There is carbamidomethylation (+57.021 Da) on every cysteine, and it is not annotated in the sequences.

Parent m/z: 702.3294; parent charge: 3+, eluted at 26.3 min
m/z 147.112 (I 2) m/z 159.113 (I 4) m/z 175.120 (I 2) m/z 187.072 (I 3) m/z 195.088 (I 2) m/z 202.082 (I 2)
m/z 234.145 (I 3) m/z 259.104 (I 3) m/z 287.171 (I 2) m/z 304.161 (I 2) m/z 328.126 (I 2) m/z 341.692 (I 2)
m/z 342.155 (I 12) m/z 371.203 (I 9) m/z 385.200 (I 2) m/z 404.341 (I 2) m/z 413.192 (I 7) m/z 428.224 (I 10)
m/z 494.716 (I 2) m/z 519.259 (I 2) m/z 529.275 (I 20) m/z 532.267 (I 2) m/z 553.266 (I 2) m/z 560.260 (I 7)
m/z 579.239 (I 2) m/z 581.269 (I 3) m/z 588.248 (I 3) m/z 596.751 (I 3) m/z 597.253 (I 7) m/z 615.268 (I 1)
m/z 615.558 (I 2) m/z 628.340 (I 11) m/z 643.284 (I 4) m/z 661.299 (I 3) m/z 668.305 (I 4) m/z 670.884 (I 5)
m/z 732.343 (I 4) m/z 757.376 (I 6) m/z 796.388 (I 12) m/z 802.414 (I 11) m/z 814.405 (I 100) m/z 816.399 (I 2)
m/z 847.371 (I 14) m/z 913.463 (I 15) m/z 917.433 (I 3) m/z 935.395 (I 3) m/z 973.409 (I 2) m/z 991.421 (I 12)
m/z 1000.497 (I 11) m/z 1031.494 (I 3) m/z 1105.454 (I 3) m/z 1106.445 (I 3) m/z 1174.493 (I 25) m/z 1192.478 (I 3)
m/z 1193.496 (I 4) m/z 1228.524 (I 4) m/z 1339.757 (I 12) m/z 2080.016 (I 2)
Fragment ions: y(1) (147.112) | internal-AD (187.072) | internal-GH (195.088) | internal-NS (202.082) | y(2) (234.145) | internal-SGN (259.104) | b(3) (342.155) | y(3) (371.203) | a(4) (385.200) | b(4) (413.192) | y(4) (428.224) | y(5) (529.275) | a(5) (532.267) | b(5) (560.260) | b(12)-NH3^2 (588.248) | b(12)^2 (596.751) | y(6) (628.340) | b(6) (661.299) | b(7) (732.343) | y(7) (757.376) | y(8)-H2O (796.388) | y(8) (814.405) | b(8) (847.371) | y(9) (913.463) | b(10)-H2O (973.409) | b(10) (991.421) | y(10) (1000.497) | b(11) (1105.454) | b(12)-H2O (1174.493) | b(12) (1192.478)
Top candidate: FGHAFTADSGNSVGEVTGHSK
Probability: 0.99
Theoretical neutral mass: 2103.9610 Da; Share of listed intensity explained: 76%; Backbone bonds with an ion: 17 of 20; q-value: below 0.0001; From protein: Anaphase-promoting complex subunit 4-like WD40 domain-containing protein (SMACR_06119, A0A8S8ZWC2); Position in protein: 126-146; Residues whose order the peaks leave open: F1-H3, S9-G10

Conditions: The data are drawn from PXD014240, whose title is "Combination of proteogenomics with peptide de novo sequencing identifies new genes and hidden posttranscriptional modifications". The sample comes from Sordaria macrospora. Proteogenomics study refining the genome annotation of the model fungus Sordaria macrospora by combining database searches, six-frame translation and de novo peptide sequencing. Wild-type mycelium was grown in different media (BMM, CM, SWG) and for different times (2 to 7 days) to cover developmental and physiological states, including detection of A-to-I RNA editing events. Experimental condition: strain: R19027 (wild type); genotype: wild type; genome: PRJNA391581; material: mycelium; time: 7 days; medium: BMM liquid medium; method: trypsin digestion, pH 8. Digestion protease: trypsin.